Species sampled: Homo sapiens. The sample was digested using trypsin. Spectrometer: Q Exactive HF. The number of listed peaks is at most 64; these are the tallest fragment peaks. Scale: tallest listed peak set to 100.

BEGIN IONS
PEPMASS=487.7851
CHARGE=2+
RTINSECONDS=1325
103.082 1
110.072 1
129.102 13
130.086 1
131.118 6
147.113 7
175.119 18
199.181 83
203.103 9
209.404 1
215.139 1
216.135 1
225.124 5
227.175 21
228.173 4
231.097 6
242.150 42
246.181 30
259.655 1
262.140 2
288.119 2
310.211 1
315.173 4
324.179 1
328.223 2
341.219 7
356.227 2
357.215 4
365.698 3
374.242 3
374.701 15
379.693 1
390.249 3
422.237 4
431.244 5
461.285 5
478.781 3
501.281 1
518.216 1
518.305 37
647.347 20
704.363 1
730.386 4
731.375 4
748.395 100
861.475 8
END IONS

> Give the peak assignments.
y1 at 175.12, y3 at 390.25, y4 at 461.29, y5 at 518.31, y5^2 at 259.66, y6 at 647.35, y6^2 at 324.18, y7 at 748.40, y7^2 at 374.70, y8 at 861.48, y8^2 at 431.24, b2 at 227.18, b3 at 328.22, y5-NH3 at 501.28, y6-H2O^2 at 315.17, y7-H2O at 730.39, y7-NH3 at 731.38, y7-H2O^2 at 365.70, y8-H2O^2 at 422.24, b3-H2O at 310.21, a2 at 199.18, parent-H2O^2 at 478.78, int(TE-CO) at 203.10, int(IT) at 215.14, int(SK) at 216.14, int(TE) at 231.10, int(TEG) at 288.12

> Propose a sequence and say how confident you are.
1. LITEGASKR (confidence 0.99)

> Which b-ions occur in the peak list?
b2 and b3.